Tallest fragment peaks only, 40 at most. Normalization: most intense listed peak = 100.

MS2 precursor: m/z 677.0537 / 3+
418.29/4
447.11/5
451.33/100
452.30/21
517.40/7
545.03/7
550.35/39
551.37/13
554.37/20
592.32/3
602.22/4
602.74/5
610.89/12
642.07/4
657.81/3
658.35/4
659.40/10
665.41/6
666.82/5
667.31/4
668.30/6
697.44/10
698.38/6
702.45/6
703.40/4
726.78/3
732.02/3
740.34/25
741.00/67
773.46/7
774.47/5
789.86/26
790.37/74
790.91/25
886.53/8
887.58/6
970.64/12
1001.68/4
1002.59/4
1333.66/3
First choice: [TMTpro]-LVGGAALDSDEFVK[TMTpro]
Confidence: 99%
Modified residues: a TMTpro tag on the N-terminus and a TMTpro tag on K14 | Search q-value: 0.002 | From protein: Triosephosphate isomerase (tpiA, A0A291Q5X7) | Protein positions: 241-254 | Species: Streptomyces formicae | Observed mass: 2028.139 Da | Termini: one end was not made by the enzyme | Residues whose order the peaks leave open: G3-A5
Peak assignments:
* 451.33 = y1
* 550.35 = y2
* 697.44 = y3
* 418.29 = b1
* 517.40 = b2
* 702.45 = b5
* 773.46 = b6
* 886.53 = b7
* 1001.68 = b8
* 545.03 = b9^2+
* 602.22 = b10^2+
* 666.82 = b11^2+
* 740.34 = b12^2+
* 790.37 = b13^2+
* 657.81 = b11-H2O^2+
* 452.30 = y1 isotope
* 551.37 = y2 isotope
* 774.47 = b6 isotope

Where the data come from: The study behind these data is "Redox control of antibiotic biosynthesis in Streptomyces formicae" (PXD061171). The sample was sourced from Streptomyces formicae. The sample: material: whole-cell biomass; medium: SFM agar; time: 5 days growth. The peptides result from digestion with trypsin. Setup: Orbitrap Eclipse, CID. Fragment m/z values are accurate only to about 0.5.